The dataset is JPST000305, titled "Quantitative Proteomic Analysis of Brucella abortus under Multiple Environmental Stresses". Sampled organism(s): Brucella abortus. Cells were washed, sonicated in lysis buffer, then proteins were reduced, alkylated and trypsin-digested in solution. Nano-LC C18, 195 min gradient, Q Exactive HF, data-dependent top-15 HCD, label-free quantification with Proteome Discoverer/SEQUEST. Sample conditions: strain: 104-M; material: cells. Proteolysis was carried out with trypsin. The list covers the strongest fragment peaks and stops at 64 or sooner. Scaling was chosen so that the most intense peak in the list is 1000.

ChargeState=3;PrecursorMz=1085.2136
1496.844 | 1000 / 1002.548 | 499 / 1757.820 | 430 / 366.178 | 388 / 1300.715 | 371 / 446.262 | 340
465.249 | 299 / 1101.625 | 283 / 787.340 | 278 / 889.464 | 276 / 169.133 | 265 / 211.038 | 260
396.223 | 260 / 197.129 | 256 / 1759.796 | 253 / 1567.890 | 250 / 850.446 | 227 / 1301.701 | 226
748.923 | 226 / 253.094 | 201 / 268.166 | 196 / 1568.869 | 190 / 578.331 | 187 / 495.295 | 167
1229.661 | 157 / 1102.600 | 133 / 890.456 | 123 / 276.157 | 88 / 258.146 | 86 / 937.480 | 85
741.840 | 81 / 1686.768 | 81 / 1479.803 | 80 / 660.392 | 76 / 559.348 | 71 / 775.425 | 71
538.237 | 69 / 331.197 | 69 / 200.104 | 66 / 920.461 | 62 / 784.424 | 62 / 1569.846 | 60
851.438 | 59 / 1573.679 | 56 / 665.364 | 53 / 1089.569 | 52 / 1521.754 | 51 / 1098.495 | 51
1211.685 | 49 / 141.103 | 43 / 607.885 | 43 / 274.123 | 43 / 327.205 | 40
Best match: DHLVISNASC(cam)TTNC(cam)LAPVAQVLNDTIGIEK (0.99)
Mass error: +2.2 ppm | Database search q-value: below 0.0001 | Taxon: Brucella abortus | Measured neutral mass: 3252.619 Da
What each peak is: 169.133 is PV-CO internal; 197.129 is PV internal; 200.104 is AQ internal; 253.094 is b2; 258.146 is y2-H2O; 268.166 is APV internal; 274.123 is C(cam)L internal; 276.157 is y2; 327.205 is VLN internal; 366.178 is b3; 446.262 is y4; 465.249 is b4; 495.295 is PVAQV internal; 559.348 is y5; 578.331 is b5; 660.392 is y6; 665.364 is b6; 748.923 is y14++; 775.425 is y7; 787.340 is b14++; 850.446 is b8; 889.464 is y8; 920.461 is b9-NH3; 937.480 is b9; 1002.548 is y9; 1101.625 is y10; 1211.685 is y11-H2O; 1229.661 is y11; 1300.715 is y12; 1479.803 is y14-NH3; 1496.844 is y14; 1567.890 is y15; 1573.679 is b14; 1686.768 is b15; 1757.820 is b16